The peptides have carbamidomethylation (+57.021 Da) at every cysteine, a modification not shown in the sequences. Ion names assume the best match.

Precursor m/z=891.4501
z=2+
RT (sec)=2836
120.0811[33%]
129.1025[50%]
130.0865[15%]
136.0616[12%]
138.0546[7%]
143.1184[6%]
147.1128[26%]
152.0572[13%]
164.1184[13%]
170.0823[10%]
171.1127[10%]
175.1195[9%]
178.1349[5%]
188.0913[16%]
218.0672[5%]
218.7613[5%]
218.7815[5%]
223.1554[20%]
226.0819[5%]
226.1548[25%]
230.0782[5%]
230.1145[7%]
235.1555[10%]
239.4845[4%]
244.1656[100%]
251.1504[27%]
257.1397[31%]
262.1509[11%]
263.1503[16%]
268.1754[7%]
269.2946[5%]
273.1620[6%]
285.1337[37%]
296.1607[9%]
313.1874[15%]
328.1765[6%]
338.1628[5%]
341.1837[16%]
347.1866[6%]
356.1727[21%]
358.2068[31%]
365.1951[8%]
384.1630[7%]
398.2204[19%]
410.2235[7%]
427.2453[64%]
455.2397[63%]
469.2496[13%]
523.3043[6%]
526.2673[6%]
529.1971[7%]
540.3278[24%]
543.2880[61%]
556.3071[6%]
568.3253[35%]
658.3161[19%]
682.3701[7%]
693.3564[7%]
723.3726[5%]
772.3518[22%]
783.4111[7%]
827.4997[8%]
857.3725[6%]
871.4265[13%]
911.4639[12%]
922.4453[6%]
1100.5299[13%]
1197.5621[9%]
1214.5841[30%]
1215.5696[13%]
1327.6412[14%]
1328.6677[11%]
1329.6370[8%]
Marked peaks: y2 at 244.1656, a4 at 427.2453, b4 at 455.2397, y5 at 543.2880, y1-H2O at 129.1025, FH internal at 285.1337, b5 at 568.3253, imm. F at 120.0811, FH-CO internal at 257.1397, y3 at 358.2068, y11 at 1214.5841, HL internal at 251.1504, y1 at 147.1128, y2-H2O at 226.1548, a5 at 540.3278, y7 at 772.3518, AFH internal at 356.1727, HL-CO internal at 223.1554, FHL internal at 398.2204, y6 at 658.3161, y3-NH3 at 341.1837, y1-NH3 at 130.0865, y12 at 1327.6412, y8 at 871.4265, y10 at 1100.5299, b8 at 911.4639, b2 at 171.1127, y11-NH3 at 1197.5621, HLN internal at 365.1951, b6 at 682.3701, b7 at 783.4111, TQ internal at 230.1145, y5-NH3 at 526.2673, a2 at 143.1184, ND internal at 230.0782
Likeliest peptide: VAFHLNTQVNDGQNPK [0.99]
PTMs: none | Precursor error: +0.0 ppm | Share of listed intensity explained: 74% | Backbone bonds with an ion: 12 of 15 | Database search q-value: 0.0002 | Observed mass: 1780.886 Da | Termini: one end was not made by the enzyme | Residues whose order the peaks leave open: V1-A2, F3-H4, G12-Q13

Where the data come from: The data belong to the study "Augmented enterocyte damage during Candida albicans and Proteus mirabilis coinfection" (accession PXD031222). Species in the dataset: Candida albicans and Proteus mirabilis HI4320. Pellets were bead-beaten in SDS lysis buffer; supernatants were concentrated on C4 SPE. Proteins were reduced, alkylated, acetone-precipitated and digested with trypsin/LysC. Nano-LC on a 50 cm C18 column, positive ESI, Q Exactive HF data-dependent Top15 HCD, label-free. Enzymatic digestion was performed using trypsin. Instrument for these spectra: Q Exactive HF.